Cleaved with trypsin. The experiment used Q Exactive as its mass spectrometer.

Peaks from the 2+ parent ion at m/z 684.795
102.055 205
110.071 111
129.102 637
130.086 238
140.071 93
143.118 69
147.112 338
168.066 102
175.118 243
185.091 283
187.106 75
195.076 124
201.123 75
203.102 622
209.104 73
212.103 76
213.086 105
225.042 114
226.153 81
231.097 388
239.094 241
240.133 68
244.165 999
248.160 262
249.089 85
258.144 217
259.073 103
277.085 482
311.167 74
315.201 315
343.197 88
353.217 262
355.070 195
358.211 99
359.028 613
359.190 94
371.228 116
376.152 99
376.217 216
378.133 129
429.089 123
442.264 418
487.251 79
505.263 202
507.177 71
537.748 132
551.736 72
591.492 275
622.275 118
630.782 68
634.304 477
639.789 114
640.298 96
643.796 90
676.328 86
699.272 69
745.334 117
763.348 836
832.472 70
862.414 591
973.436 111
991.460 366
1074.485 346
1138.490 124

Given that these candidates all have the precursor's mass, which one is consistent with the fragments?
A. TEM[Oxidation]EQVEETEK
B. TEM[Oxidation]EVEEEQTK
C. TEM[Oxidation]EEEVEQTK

The answer is TEM[Oxidation]EVEEEQTK, option B. Matching b and y ions: 7 for A, 12 for B and 10 for C.

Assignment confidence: 0.99
Peak labels: 763.348 y6+, 129.102 y1-H2O+, 203.102 a2+, 862.414 y7+, 634.304 y5+, 231.097 b2+, 991.460 y8+, 147.112 y1+, 248.160 y2+, 130.086 y1-NH3+, 376.217 y3+, 102.055 immonium E, 505.263 y4+, 378.133 b3+, 1138.490 y9+, 745.334 y6-H2O+, 973.436 y8-H2O+, 213.086 b2-H2O+, 358.211 y3-H2O+, 376.152 M[Oxidation]EV internal, 359.190 y3-NH3+, 487.251 y4-H2O+, 507.177 b4+